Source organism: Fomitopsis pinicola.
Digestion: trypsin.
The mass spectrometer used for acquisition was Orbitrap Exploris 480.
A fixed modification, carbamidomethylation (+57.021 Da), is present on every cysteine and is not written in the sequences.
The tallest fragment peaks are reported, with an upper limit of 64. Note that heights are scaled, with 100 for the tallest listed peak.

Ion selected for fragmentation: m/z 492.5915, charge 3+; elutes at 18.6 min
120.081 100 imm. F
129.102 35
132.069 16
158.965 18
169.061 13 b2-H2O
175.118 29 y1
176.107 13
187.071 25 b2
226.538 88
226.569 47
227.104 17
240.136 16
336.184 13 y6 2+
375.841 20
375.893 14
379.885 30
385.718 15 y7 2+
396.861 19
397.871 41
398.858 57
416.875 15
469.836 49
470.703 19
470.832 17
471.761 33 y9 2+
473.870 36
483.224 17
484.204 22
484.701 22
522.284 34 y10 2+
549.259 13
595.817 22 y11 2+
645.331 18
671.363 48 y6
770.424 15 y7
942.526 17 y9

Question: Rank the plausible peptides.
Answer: EGVFTTAVGHSSKR
Certainty: high

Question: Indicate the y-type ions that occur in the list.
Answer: y1, y6, y7, y9, y10 and y11.

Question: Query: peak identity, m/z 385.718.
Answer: mz=385.718; ion=y7 2+; description=the last 7 residues (VGHSSKR), charge 2+

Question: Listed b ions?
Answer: b2.